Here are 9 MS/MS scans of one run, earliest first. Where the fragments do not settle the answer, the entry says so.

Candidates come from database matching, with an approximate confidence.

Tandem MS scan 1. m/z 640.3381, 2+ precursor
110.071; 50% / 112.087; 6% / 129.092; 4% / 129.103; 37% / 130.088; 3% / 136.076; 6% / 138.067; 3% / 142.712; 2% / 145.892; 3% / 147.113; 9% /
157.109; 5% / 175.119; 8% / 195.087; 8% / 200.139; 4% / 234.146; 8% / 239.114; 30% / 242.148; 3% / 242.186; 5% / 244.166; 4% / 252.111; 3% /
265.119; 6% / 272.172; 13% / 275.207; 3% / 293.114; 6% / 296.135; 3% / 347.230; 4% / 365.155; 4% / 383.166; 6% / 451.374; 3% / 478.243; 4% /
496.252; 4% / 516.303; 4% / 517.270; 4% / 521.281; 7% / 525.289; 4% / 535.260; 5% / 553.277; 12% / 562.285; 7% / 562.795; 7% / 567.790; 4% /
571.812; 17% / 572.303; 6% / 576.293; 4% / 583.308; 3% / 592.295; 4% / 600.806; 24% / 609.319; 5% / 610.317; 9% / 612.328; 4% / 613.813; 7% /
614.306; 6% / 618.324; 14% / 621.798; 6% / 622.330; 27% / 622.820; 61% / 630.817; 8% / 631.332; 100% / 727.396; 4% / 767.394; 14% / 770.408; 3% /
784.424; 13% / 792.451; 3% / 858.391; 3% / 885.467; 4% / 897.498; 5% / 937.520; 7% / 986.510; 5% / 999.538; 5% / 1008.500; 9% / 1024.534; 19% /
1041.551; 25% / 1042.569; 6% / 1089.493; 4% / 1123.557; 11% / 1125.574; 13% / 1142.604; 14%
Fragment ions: y1 +R 175.12; y2 +P 272.17; y5 +PW[Oxidation]R 727.40; y6 +G 784.42; y7 +I 897.50; y9 +GS 1041.55; y9(2+) 521.28; y10 +T 1142.60; y10(2+) 571.81; b2 +HT 239.11; b3 +G 296.14; b4 +S 383.17; b5 +I 496.25; b6 +G 553.28; b9 +PW[Oxidation]R 1008.50; y1-H2O 157.11; y6-NH3 767.39; y9-NH3 1024.53; y10-NH3 1125.57; y10-H2O(2+) 562.80; b4-H2O 365.16; b5-H2O 478.24; b6-H2O 535.26; precursor-H2O(2+) 631.33; H immonium 110.07; R-NH3 immonium 112.09
Peptide candidates:
* HTGSIGPW[Oxidation]RPR, 0.65
* HTGSIGP[Oxidation]WRPR, 0.10
Too few site-determining ions to place the modification firmly.

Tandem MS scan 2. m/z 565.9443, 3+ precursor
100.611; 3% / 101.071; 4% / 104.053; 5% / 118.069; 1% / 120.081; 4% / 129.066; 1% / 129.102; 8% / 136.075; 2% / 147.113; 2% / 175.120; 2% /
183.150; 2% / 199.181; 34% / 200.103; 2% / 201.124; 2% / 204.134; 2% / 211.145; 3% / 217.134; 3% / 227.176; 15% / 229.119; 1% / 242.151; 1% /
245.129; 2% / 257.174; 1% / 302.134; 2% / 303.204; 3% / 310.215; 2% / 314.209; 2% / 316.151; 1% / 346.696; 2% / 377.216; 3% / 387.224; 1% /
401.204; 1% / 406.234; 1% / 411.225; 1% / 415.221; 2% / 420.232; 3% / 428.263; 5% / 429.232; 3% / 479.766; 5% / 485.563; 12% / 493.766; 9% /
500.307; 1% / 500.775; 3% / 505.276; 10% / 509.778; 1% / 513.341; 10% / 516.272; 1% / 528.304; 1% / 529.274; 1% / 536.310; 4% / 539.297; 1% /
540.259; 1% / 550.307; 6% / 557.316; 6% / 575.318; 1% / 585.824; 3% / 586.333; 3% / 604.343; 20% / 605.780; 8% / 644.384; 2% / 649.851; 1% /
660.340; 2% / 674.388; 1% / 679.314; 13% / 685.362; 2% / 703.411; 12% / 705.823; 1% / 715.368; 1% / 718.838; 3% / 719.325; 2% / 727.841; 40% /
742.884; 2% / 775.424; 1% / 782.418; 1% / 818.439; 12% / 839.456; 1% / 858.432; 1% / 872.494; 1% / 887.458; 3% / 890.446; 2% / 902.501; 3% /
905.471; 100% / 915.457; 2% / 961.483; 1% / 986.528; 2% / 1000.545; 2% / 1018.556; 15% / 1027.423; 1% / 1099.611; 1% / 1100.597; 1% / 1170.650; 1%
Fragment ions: y1 +R 175.12; y4 +PVG 428.26; y7 +GTE 715.37; y10(2+) +E[Cation:Na]NV 540.26; y11(2+) +M 605.78; y12(2+) +F 679.31; y13(2+) +P 727.84; y13(3+) 485.56; b2 +GA 129.07; b3 +I 242.15; y5-H2O 539.30; y13-H2O(2+) 718.84; y13-NH3(2+) 719.33; a2 101.07; M immonium 104.05; F immonium 120.08
Peptide candidates:
* GAIPFMENVGTEPVGR and a sodium ion in place of a proton (+21.982 Da), position not fixed by the fragments, 0.90

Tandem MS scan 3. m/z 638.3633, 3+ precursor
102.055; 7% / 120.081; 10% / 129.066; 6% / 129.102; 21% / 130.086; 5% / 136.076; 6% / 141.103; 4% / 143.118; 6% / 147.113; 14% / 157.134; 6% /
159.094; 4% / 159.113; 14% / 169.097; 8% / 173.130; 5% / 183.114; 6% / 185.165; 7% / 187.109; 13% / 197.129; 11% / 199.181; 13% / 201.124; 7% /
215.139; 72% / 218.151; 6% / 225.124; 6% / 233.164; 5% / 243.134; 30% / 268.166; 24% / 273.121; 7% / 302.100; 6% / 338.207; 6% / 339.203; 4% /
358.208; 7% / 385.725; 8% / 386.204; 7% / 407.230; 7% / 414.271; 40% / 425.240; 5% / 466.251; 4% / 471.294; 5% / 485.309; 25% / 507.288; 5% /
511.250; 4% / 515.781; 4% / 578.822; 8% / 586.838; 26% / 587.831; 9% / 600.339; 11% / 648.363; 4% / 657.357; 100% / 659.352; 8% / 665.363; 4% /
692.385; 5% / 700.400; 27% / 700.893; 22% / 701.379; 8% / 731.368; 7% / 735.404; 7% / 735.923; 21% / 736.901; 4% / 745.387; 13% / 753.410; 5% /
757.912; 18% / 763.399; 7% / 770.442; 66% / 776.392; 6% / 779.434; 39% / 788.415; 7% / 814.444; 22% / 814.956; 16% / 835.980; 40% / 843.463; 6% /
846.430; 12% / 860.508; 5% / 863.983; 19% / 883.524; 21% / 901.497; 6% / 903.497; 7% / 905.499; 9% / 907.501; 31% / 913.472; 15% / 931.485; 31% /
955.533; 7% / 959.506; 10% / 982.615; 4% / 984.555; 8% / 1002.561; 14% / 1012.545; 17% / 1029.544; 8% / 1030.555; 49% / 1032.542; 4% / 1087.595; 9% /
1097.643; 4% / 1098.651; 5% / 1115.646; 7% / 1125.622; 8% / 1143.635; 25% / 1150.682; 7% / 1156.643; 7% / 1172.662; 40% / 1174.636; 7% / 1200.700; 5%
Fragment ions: none made
Peptide candidates: unassigned

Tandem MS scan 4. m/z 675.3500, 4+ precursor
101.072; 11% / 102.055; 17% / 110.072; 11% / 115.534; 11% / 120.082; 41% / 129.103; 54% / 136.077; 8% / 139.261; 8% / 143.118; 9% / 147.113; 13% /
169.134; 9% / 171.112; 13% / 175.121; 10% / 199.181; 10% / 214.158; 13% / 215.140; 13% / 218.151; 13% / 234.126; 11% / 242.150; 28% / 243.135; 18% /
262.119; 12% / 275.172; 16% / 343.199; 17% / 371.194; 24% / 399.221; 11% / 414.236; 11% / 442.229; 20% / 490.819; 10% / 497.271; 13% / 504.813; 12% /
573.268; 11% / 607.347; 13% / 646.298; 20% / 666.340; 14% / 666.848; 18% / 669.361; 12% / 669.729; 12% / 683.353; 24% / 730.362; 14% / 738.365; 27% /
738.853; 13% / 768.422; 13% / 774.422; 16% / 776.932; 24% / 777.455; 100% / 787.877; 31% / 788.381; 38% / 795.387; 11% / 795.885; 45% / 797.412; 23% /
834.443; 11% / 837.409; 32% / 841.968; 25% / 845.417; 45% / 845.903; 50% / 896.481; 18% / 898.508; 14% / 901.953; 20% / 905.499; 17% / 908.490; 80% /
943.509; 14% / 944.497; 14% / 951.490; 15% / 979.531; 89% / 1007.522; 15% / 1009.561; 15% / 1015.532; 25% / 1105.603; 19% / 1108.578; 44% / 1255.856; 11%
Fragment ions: y1 +R 175.12; y11(2+) 646.30; y13(2+) +AL 738.37; y14(2+) +D 795.89; y15(2+) +V 845.42; y16(2+) +L 901.95; y17(2+) +V 951.49; y18(2+) +Q 1015.53; b6 669.36; b7 +Q 797.41; b7(2+) 399.22; b8 +V 896.48; b9 +L 1009.56; y10-NH3(2+) 573.27; Q immonium 101.07; E immonium 102.06
Peptide candidates:
* TKENPVQVLVDALENSGP[Oxidation]REETTR, 0.35

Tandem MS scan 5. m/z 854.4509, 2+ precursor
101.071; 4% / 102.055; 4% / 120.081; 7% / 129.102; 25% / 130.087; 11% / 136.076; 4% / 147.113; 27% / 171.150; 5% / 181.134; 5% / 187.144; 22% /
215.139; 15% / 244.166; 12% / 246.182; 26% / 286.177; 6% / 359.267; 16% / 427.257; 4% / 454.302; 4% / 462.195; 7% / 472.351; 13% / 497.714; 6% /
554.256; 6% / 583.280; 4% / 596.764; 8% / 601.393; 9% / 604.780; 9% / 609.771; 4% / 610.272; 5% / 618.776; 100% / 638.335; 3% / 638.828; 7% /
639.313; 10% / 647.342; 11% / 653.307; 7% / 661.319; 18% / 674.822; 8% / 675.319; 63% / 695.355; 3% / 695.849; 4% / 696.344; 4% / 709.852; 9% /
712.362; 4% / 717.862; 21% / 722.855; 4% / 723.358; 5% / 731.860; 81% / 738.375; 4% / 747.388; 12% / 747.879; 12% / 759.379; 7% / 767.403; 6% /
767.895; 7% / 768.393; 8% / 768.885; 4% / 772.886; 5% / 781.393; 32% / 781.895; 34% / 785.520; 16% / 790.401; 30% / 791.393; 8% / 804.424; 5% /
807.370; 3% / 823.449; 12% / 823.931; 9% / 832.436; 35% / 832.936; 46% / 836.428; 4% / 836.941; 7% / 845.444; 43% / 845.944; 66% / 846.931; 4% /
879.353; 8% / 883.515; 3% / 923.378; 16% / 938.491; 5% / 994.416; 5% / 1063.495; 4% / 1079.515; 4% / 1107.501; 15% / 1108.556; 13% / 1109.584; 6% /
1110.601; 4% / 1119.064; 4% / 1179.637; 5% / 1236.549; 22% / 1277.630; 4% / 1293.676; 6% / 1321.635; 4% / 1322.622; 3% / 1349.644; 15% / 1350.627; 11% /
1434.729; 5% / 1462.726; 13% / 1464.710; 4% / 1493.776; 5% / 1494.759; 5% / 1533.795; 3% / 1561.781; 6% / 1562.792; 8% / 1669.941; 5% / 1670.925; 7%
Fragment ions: y1 +K 147.11; y2 +V 246.18; y3 +L 359.27; y4 +I 472.35; y5 +E 601.39; y7 +AI 785.52; y8 +D[Cation:Ca] 938.49; y11 +AGL 1179.64; y12 +N 1293.68; y12(2+) 647.34; y14(2+) +AE 747.39; b2 +TL 215.14; b3 +A 286.18; b9 923.38; b10 +A 994.42; b11 +I 1107.50; b12 +E 1236.55; b13 +I 1349.64; b14 +L 1462.73; b15 +V 1561.78; y1-H2O 129.10; y1-NH3 130.09; y12-H2O(2+) 638.34; y12-NH3(2+) 638.83; y14-H2O(2+) 738.38; b6-NH3 583.28; b7-H2O 639.31; a2 187.14; a11 1079.52; a13 1321.64; a14 1434.73; a15 1533.80; precursor-H2O(2+) 845.44; precursor-NH3(2+) 845.94; internal AIEI 427.26; E immonium 102.06; b15 iso1 1562.79
Peptide candidates:
* TLAENAGLDAIEILVK, carrying a calcium ion in place of two protons (+37.947 Da) at an undetermined site, 0.90

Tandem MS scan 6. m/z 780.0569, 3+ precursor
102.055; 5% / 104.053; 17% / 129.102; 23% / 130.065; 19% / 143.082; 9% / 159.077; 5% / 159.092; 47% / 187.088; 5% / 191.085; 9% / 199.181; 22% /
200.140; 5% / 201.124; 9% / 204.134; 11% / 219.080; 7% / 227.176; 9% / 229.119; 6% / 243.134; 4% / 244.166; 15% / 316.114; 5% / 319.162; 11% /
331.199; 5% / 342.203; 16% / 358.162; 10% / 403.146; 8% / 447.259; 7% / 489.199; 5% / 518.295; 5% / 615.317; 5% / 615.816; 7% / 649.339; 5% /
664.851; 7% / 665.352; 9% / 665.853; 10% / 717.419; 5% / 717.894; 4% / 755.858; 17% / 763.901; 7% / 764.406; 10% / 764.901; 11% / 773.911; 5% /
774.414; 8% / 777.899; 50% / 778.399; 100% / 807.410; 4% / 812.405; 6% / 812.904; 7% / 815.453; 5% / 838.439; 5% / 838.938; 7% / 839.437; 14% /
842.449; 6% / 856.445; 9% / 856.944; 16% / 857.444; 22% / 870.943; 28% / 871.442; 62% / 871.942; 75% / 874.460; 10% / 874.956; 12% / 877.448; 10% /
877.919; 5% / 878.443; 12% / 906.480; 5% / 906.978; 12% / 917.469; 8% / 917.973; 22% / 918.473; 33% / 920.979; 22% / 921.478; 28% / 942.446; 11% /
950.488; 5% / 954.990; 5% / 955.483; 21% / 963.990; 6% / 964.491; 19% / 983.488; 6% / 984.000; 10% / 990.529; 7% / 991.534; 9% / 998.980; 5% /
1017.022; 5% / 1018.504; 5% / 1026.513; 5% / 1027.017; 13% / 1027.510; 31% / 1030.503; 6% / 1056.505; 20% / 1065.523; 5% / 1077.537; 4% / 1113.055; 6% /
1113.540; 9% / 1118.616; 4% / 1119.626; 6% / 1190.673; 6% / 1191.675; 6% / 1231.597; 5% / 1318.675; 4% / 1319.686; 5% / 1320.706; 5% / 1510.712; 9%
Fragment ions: y2 +PK 244.17; y3 +S 331.20; y7 815.45; y13 1510.71; y13(2+) 755.86; y14(2+) +I 812.41; y15(2+) +M 877.92; y16(2+) +E 942.45; y17(2+) +I 998.98; y18(2+) +D 1056.51; y19(2+) +L 1113.06; b2 +IL 227.18; b3 +D 342.20; y1-H2O 129.10; a2 199.18; E immonium 102.06; M immonium 104.05; y14(2+) iso1 812.90
Peptide candidates:
* ILDIEMIPENGFELEELSPK with a sodium ion in place of a proton (+21.982 Da) (unlocalised), 0.40

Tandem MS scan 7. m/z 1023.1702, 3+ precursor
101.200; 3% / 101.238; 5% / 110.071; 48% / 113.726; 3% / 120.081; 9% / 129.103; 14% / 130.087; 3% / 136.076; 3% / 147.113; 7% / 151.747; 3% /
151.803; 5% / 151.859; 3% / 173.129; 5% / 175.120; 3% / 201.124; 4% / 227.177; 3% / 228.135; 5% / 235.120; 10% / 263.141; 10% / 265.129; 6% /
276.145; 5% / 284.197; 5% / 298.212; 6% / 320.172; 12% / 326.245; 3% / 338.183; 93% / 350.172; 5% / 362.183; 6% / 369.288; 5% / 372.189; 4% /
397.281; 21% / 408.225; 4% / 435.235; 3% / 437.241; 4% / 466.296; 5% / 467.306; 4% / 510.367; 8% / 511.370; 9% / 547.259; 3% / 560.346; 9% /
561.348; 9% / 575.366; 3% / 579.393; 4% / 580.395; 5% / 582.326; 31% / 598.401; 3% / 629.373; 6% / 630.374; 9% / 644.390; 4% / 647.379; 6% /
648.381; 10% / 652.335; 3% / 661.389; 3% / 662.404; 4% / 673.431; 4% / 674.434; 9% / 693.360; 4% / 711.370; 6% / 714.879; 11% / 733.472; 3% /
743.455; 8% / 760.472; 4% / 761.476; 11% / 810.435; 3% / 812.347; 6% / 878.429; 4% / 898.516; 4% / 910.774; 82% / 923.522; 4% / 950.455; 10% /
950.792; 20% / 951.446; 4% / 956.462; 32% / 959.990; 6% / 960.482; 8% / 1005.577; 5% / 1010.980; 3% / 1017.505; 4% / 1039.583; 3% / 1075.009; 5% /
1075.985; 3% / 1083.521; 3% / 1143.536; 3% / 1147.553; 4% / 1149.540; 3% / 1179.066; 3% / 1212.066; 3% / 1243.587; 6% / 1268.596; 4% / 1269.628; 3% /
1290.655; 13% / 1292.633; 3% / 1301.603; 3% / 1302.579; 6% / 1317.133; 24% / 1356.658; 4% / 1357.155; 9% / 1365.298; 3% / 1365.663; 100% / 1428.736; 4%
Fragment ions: y1 +K 147.11; y4 +N[Ammonia-loss]GA 372.19; y6 +PL 582.33; y7 +E 711.37; y8 +V 810.44; y9 +L 923.52; y13 1428.74; y13(2+) 714.88; y17(2+) 959.99; y18(2+) +D 1017.51; y20(2+) +EM 1147.55; y21(2+) +E 1212.07; y22(2+) +L 1268.60; y23(2+) +P 1317.13; y24(2+) +P 1365.66; y24(3+) 910.77; y25(3+) +H 956.46; b2 +TV 201.12; b3 +H 338.18; b4 +P 435.24; b10 1149.54; b20(2+) 1179.07; b21(2+) +E 1243.59; y1-H2O 129.10; y1-NH3 130.09; y7-H2O 693.36; y24-H2O(2+) 1356.66; y24-NH3(2+) 1357.16; b3-H2O 320.17; a2 173.13; internal HP 235.12; internal PPLE 437.24; H immonium 110.07; F immonium 120.08; Y immonium 136.08
Peptide candidates:
* TVHPPLEEMDFVEDYARDLVEPLN[Ammonia-loss]GAK, 0.70

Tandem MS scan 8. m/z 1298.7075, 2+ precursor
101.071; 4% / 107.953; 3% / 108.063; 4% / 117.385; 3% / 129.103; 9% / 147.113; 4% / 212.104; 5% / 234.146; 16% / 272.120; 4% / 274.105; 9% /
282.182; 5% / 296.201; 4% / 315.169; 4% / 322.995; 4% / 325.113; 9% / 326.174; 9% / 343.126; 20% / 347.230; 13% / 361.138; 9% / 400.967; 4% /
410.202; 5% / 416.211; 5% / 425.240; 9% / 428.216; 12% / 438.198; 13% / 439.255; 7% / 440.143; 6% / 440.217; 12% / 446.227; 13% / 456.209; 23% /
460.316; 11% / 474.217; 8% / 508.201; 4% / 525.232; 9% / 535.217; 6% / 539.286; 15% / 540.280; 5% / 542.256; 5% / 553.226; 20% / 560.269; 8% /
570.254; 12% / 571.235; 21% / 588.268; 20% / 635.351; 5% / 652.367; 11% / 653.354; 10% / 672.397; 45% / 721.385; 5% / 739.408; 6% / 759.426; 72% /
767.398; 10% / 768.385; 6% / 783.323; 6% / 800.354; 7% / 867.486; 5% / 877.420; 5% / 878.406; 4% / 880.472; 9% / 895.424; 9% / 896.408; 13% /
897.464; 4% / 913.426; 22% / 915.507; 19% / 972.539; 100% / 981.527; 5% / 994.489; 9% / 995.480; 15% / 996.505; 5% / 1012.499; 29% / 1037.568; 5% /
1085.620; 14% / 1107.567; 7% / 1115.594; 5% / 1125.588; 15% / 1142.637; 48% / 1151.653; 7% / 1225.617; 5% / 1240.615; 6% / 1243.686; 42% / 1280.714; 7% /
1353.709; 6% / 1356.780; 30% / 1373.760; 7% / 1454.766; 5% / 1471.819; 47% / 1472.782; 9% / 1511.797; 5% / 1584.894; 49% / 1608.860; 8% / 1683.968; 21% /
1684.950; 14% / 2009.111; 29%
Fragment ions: y1 +K 147.11; y2 +S 234.15; y3 +I 347.23; y4 +L 460.32; y6 +PD 672.40; y7 +S 759.43; y9 +GV 915.51; y10 +G 972.54; y11 +I 1085.62; y12 +G 1142.64; y13 +T 1243.69; y14 +L 1356.78; y15 +D 1471.82; y16 +I 1584.89; y17 +V 1683.97; y20 +PDL 2009.11; b3 +N[Deamidated]GT 274.11; b4 +S 361.14; b5 +I 474.22; b6 +N 588.27; b8 +PD 800.35; b9 +L 913.43; b10 +V 1012.50; b11 +I 1125.59; b12 +D 1240.62; b13 +L 1353.71; b14 +T 1454.77; y1-H2O 129.10; b4-H2O 343.13; b5-H2O 456.21; b6-H2O 570.25; b6-NH3 571.24; b8-NH3 783.32; b9-H2O 895.42; b9-NH3 896.41; b10-H2O 994.49; b10-NH3 995.48; b11-H2O 1107.57; a5 446.23; a6 560.27; internal NP 212.10; internal SIN 315.17; internal PDL 326.17; internal PDLV 425.24; internal PDLI 439.26; internal INPD 440.22; internal PDLVID 653.35
Peptide candidates:
* N[Deamidated]GTSINPDLVIDLTGIGGVSPDLISK, 0.90

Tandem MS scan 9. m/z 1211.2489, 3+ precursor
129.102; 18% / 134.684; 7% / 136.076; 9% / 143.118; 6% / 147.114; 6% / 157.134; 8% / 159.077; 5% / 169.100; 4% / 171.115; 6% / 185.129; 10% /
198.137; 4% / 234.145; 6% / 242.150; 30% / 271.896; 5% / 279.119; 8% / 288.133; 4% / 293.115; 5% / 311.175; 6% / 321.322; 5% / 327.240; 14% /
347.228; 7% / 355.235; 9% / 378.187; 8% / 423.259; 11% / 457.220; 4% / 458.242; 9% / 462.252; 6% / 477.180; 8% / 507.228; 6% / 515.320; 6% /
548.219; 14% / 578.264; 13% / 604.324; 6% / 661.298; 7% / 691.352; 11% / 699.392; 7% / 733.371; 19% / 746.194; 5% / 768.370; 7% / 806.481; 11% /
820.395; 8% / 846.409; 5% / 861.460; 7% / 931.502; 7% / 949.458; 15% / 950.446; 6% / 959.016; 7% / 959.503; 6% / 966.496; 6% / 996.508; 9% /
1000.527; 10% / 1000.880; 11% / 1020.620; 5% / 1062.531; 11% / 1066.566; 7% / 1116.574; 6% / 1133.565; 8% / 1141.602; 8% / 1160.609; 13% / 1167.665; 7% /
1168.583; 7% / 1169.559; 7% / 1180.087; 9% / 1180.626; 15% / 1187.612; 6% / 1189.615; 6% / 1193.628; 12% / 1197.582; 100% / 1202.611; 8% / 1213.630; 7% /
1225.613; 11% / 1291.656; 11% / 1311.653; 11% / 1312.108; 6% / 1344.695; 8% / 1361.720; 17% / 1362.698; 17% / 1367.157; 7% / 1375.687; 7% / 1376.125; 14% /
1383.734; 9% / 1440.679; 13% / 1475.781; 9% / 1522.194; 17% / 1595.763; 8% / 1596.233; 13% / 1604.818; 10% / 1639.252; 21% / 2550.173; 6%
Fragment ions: y1 +K 147.11; y7 806.48; y9 +TL 1020.62; y10 +F 1167.67; y12 +SE 1383.73; y24(2+) 1376.13; y25(2+) +E 1440.68; y26(2+) +Y 1522.19; y28(2+) +SF 1639.25; b2 +AL 185.13; b3 +G 242.15; b4 +I 355.24; y1-H2O 129.10; a2 157.13; a4 327.24; Y immonium 136.08
Peptide candidates:
* ALGISFYEEGDLNYETSN[Deamidated]EDSEFTLGDFIKVK, 0.40
* ALGISFYEEGDLN[Deamidated]YETSNEDSEFTLGDFIKVK, 0.40
Too few site-determining ions to place the modification firmly.

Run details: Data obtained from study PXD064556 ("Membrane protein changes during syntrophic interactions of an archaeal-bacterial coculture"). The study's record names Nitratidesulfovibrio vulgaris str. Hildenborough and Methanococcus maripaludis S2. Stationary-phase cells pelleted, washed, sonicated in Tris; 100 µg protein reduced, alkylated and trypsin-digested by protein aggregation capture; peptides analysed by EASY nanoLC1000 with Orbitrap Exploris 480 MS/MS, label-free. Sample conditions: treatment: monoculture; material: whole cells; medium: CCMA medium, anaerobic, 37 °C; time: stationary phase. The enzyme used for digestion was trypsin. The instrument in this experiment was Orbitrap Exploris 480; ions were fragmented by HCD.